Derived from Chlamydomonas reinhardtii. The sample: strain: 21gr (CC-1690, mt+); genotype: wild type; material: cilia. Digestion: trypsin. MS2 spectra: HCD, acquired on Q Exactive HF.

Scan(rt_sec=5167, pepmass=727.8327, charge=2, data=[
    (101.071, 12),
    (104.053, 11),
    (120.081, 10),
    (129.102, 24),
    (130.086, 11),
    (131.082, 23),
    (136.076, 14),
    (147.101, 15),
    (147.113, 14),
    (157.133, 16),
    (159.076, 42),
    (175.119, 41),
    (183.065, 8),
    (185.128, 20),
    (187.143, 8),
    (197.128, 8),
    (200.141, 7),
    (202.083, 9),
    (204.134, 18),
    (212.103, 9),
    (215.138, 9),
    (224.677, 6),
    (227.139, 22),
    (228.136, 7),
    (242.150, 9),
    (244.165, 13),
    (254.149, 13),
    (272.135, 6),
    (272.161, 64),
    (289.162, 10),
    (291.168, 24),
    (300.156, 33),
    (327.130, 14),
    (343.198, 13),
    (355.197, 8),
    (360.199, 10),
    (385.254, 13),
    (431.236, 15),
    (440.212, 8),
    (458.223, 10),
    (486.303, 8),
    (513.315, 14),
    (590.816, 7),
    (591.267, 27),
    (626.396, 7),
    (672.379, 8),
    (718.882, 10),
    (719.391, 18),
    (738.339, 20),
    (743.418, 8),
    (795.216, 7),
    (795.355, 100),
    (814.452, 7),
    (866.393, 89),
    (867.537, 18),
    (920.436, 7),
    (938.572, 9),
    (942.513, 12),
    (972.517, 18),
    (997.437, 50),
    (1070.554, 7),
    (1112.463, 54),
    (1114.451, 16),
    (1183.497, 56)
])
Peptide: SAIADMAGFC(+57.02)AANR
How sure: near certain
Mods: carbamidomethylation on C10; Elemental formula: C59H95N19O20S2; Monoisotopic mass: 1453.6442 Da; Error: +4.6 ppm; From protein: Uncharacterized protein (CHLRE_03g212305v5, A0A2K3DZW8); Location: 756-769; Protein's organism: Chlamydomonas reinhardtii
Annotation: imm. M 104.053; imm. F 120.081; a2 131.082; internal-AI-CO 157.133; b2 159.076; y1 175.119; internal-AI 185.128; a3 244.165; b3-H2O 254.149; y2-NH3 272.135; b3 272.161; y2 289.162; internal-IAD 300.156; b4 343.198; y3 360.199; y4 431.236; b5-H2O 440.212; b5 458.223; y5 591.267; y6 738.339; y7 795.355; y8 866.393; y9 997.437; y10 1112.463; y11 1183.497